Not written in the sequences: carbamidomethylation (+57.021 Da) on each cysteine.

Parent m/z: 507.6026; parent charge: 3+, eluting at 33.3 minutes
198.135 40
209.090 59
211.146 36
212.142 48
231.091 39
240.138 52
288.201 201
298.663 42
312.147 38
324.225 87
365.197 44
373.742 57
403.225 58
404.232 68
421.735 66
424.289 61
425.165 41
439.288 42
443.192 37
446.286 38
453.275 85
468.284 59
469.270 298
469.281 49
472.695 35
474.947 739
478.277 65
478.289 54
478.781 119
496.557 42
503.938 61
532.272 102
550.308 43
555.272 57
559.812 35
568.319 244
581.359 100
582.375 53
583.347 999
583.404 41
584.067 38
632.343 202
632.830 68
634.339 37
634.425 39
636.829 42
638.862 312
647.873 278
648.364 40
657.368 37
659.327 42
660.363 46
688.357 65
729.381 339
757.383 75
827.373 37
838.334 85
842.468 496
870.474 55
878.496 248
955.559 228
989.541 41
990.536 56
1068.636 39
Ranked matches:
1. KEPLILS(+79.97)KEDIR 0.50
2. KEPLIIS(+79.97)KEDIR 0.50
Neutral mass: 1519.786 Da
Fragment matches, assuming the first:
198.135 40 ?
209.090 59 ?
211.146 36 ?
212.142 48 ?
231.091 39 ?
240.138 52 b2-18
288.201 201 y2
298.663 42 ?
312.147 38 ?
324.225 87 internal-PLI
365.197 44 y6-98^2+
373.742 57 ?
403.225 58 y3
404.232 68 ?
421.735 66 y7-98^2+
424.289 61 ?
425.165 41 ?
439.288 42 ?
443.192 37 ?
446.286 38 b8-98^2+
453.275 85 ?
468.284 59 b4
469.270 298 ?
469.281 49 ?
472.695 35 ?
474.947 739 parent-98^3+
478.277 65 y8-98^2+
478.289 54 ?
478.781 119 ?
496.557 42 ?
503.938 61 ?
532.272 102 y4
550.308 43 ?
555.272 57 ?
559.812 35 ?
568.319 244 b10-98^2+
581.359 100 b5
582.375 53 ?
583.347 999 y10-98^2+
583.404 41 ?
584.067 38 ?
632.343 202 y10^2+
632.830 68 ?
634.339 37 ?
634.425 39 ?
636.829 42 ?
638.862 312 ?
647.873 278 y11-98^2+
648.364 40 ?
657.368 37 ?
659.327 42 ?
660.363 46 y5
688.357 65 y11-17^2+
729.381 339 y6-98
757.383 75 ?
827.373 37 y6
838.334 85 ?
842.468 496 y7-98
870.474 55 ?
878.496 248 ?
955.559 228 y8-98
989.541 41 b8
990.536 56 ?
1068.636 39 y9-98

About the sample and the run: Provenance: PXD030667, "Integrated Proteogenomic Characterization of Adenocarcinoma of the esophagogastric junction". Sample from Homo sapiens. Tissue ground in liquid nitrogen, Triton X-100 lysis, TCA precipitation, trypsin digestion; IMAC phosphopeptide enrichment for phosphoproteome; nanoElute nanoLC on 25 cm C18 column, timsTOF Pro in PASEF mode. enzyme=trypsin.